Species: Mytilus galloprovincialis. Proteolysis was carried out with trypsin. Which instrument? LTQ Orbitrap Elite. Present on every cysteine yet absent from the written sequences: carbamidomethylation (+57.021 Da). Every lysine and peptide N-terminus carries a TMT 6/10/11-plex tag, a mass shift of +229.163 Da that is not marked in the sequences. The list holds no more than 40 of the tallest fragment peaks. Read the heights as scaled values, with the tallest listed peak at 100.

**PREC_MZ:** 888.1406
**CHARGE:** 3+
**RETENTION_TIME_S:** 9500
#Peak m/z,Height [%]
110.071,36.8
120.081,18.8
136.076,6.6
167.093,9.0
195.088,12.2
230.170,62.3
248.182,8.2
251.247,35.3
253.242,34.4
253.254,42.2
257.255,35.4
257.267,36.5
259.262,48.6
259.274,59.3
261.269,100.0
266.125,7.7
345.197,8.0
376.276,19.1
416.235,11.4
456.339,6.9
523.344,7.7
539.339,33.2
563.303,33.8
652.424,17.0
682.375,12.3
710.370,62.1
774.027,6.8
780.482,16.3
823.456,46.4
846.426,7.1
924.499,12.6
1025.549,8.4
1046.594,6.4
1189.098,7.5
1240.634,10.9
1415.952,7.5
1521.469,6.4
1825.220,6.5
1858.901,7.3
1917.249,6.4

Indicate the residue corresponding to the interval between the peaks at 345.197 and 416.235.
The distance between the peaks is 71.038, which fits the residue mass of alanine (A), 71.037.

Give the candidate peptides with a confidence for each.
- DAFFITTGGTVMFAGHQIYK	99%

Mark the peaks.
immonium H at 110.071, immonium F at 120.081, immonium Y at 136.076, whole tag at 230.170, internal AGH at 266.125, b1 at 345.197, y1 at 376.276, b2 at 416.235, y2 at 539.339, b3 at 563.303, y3 at 652.424, a4 at 682.375, b4 at 710.370, y4 at 780.482, b5 at 823.456, b6 at 924.499, b7 at 1025.549, b10 at 1240.634

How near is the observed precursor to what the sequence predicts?
The computed m/z is 888.1416; the error is therefore -1.2 ppm.

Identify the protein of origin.
Uncharacterized protein (MGAL_10B074225, A0A8B6G0T0), residues 17 to 36; the same sequence is also encoded elsewhere (other genes: 1).